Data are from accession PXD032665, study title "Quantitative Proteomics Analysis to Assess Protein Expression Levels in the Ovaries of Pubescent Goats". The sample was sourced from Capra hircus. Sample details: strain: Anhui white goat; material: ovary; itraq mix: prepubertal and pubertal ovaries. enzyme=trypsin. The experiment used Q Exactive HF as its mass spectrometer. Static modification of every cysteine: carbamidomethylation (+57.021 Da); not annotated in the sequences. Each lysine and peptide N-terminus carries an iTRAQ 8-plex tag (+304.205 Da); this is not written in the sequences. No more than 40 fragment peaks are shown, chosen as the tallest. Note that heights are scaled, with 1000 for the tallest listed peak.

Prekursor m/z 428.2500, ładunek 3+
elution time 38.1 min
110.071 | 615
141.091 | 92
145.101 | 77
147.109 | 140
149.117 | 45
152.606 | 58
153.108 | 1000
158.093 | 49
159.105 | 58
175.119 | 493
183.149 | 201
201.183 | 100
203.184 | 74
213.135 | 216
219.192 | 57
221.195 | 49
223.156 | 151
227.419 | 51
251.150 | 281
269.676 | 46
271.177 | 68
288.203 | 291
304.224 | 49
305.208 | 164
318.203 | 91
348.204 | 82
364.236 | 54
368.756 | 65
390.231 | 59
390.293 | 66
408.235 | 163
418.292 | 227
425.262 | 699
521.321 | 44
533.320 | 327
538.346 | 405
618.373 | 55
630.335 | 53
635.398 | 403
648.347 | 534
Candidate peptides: {"LDDPLHLR": "almost certain, 99%"}
Mods: only the fixed ones; Formula: C50[13C]7H95N16[15N]O16; Calculated mass: 1281.7348 Da; Bonds covered: 7 of 7; Precursor neutral mass: 1281.728 Da; Residues the ladder does not order: none
Assigned peaks: 110.071 (imm. H), 158.093 (y1-NH3), 175.119 (y1), 213.135 (y3++), 223.156 (int(LH-CO)), 251.150 (int(LH)), 269.676 (y4++), 271.177 (y2-NH3), 288.203 (y2), 318.203 (y5++), 348.204 (int(PLH)), 364.236 (int(LHL)), 408.235 (y3-NH3), 418.292 (b1), 425.262 (y3), 521.321 (y4-NH3), 533.320 (b2), 538.346 (y4), 618.373 (y5-NH3), 630.335 (b3-H2O), 635.398 (y5), 648.347 (b3)